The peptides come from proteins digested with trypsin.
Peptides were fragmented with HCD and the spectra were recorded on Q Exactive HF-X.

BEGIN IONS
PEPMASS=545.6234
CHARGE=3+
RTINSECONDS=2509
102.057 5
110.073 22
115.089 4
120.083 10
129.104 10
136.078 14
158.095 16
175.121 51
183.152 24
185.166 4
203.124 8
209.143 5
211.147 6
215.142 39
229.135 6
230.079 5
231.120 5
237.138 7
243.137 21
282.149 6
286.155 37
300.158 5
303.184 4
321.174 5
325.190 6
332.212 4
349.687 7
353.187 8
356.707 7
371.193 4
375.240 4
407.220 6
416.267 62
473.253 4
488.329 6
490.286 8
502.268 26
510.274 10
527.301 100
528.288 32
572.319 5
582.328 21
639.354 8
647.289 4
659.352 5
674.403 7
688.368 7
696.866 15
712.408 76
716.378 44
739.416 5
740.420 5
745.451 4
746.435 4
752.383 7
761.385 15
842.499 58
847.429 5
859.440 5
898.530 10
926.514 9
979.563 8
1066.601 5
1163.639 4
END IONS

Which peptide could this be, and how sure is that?
IEDNPSHPAWLVTR, probability 0.99

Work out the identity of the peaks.
102.057 is E immonium; 110.073 is H immonium; 158.095 is y1-NH3; 175.121 is y1; 215.142 is a2; 243.137 is b2; 375.240 is y3; 488.329 is y4; 490.286 is y8²⁺; 582.328 is y10²⁺; 639.354 is y11²⁺; 674.403 is y5; 696.866 is y12²⁺; 745.451 is y6; 752.383 is y13-H2O²⁺; 761.385 is y13²⁺; 842.499 is y7; 979.563 is y8; 1066.601 is y9; 1163.639 is y10

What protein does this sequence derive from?
Transcriptional regulatory protein WalR (yycF, A0AAW8RC08, Carnobacterium divergens), residues 209 to 222 (shared; other genes: 1).

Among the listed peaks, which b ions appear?
b2.

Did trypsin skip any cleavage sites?
None.

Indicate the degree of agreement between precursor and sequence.
A theoretical m/z of 545.6144 puts the error at +16.6 ppm.